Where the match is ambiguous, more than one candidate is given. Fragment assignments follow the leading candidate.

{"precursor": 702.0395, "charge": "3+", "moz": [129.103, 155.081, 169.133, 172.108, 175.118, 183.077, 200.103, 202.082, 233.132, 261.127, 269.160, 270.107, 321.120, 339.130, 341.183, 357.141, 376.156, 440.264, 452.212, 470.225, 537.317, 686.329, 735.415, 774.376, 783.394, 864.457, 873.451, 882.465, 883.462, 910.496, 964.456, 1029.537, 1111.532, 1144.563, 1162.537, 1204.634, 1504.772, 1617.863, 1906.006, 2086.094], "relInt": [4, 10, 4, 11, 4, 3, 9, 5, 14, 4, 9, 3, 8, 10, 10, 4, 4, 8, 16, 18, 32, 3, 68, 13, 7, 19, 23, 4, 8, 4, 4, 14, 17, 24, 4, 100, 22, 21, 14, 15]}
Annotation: y1 +R 175.118, y3++ +PA 172.108, y4 +P 440.264, y5 +P 537.317, y5++ 269.160, y7 +PT 735.415, y8 +E 864.457, y11 +PDK 1204.634, y14 +SNV 1504.772, y15 +I 1617.863, b2 +QA 200.103, b2-NH3 183.077, b3-NH3 270.107, b4-NH3 357.141, b5-NH3 470.225, b8-H2O 783.394, b9-H2O 882.465, b9-NH3 883.462, int(SN) 202.082, int(PDK) 341.183
ID: QASSLISNVPDKEPTPPPAR [99%]
Molecular formula: C91H150N26O31
Error: +0.3 ppm
Cleavages seen: 10 of 19
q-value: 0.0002
Protein's organism: Trichoplusia ni

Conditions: The study covers Spodoptera frugiperda and Trichoplusia ni. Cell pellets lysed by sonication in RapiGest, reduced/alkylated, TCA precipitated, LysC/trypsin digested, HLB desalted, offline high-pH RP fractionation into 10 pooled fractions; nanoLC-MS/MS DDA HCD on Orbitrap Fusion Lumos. The sample was digested using trypsin. Charge deconvolution was applied to those fragments whose charge was readable.